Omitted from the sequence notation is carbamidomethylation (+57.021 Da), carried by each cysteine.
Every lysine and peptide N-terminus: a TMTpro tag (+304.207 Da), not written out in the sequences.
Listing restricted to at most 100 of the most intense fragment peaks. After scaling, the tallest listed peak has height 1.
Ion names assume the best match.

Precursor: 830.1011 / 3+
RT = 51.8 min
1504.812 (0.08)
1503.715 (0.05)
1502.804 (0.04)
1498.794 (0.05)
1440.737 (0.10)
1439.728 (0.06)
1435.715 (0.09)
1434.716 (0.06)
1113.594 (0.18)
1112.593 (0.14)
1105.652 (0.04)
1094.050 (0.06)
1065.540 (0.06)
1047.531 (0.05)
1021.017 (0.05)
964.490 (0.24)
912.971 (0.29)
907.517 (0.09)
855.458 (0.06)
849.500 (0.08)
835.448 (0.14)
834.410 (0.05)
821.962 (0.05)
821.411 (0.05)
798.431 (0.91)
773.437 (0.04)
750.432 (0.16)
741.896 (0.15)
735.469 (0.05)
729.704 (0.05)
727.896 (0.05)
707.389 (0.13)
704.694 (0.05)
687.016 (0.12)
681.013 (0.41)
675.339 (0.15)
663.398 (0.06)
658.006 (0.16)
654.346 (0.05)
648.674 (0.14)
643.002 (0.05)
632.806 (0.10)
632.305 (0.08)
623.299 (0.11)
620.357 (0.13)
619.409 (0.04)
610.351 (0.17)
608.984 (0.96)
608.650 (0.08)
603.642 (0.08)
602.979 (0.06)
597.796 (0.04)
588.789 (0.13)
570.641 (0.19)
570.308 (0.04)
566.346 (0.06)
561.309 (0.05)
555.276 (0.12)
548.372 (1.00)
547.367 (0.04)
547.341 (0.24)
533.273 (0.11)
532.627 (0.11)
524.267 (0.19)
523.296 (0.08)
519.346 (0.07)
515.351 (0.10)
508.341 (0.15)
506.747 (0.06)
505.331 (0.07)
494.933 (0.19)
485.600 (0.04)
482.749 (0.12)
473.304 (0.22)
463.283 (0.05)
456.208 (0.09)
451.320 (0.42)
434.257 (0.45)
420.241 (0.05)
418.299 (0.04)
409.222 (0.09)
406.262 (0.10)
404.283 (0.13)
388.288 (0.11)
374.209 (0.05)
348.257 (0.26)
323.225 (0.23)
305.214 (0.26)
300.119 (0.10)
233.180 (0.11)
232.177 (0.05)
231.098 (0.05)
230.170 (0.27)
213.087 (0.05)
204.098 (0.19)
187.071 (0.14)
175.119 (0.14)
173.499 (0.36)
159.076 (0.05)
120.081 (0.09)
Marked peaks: tag ion (305.214), b1+ (404.283), y1+ (451.320), b2+ (505.331), y2+ (548.372), b3+ (620.357), y3+ (663.398), b4+ (707.389), y4+ (750.432), b5+ (835.448), y5+ (849.500), b6+ (964.490), b7-H2O+ (1047.531), b7+ (1065.540)
First choice: VTDSQETESASSLVSDPK (0.99)
Molecular formula: C92[13C]14H176N22[15N]4O41
Monoisotopic mass: 2487.2837 Da
Bonds covered: 12 of 17
Neutral mass: 2487.281 Da

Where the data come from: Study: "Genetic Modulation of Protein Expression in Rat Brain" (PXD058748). Taxon: Rattus norvegicus. The sample: material: whole brain. Peptides were generated by digestion with trypsin. Instrument: Orbitrap Fusion (fragmentation by HCD).